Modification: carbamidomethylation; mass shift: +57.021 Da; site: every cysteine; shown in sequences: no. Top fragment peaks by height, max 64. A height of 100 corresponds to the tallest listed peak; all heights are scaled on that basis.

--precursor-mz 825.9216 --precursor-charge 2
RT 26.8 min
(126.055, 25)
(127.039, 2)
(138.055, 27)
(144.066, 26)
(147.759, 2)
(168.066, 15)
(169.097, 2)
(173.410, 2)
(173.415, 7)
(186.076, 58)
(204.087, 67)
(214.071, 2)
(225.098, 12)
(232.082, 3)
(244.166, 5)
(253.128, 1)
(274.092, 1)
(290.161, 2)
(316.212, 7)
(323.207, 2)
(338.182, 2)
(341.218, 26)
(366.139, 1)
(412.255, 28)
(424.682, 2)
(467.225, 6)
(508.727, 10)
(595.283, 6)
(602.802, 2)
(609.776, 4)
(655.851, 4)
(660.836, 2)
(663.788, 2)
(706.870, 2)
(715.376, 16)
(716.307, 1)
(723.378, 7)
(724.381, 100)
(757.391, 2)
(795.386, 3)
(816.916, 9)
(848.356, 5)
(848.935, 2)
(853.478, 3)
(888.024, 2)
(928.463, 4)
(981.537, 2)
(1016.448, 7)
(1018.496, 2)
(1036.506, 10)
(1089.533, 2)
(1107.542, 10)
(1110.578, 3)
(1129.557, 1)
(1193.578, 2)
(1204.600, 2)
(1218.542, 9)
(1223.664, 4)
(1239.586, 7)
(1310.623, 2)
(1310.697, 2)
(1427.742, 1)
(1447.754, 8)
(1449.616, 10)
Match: HSLEQKPT[+203.0794]DAPPK [very likely, 85%]
PTMs: an N-acetylhexosamine on T8
Molecular formula: C71H115N19O26
Explained intensity: 20%
Backbone bonds with an ion: 9 of 12
From protein: HLA class II histocompatibility antigen gamma chain (CD74, P04233)
Taxon: Homo sapiens
Neutral mass: 1649.829 Da
Peak annotations: {"225.098": "b2", "244.166": "y2", "323.207": "y3-H2O", "338.182": "b3", "341.218": "y3", "412.255": "y4", "467.225": "b4", "595.283": "b5", "723.378": "b6", "757.391": "y12²⁺", "816.916": "p-H2O²⁺", "928.463": "y7", "1239.586": "b9", "1310.623": "b10"}

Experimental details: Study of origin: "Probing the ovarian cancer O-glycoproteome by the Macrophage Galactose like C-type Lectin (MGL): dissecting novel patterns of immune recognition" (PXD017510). Species: Homo sapiens. Cell lysate or neuraminidase-treated conditioned medium digested with trypsin, C18 cleanup, neuraminidase, VVA lectin weak affinity chromatography enrichment of Tn glycopeptides, StageTip desalting; nanoLC Orbitrap Fusion with top-5 HCD and ETD fragmentation. Conditions of this sample: strain: OVCAR-3; material: total cell lysate; genotype: COSMC knockout (SimpleCell); medium: RPMI 1640 with 10% fetal calf serum; health: ovarian cancer; extract: VVA lectin weak affinity chromatography Tn-glycopeptide enrichment. Proteolysis was carried out with trypsin. Peptides were fragmented with HCD and the spectra were recorded on Orbitrap Fusion.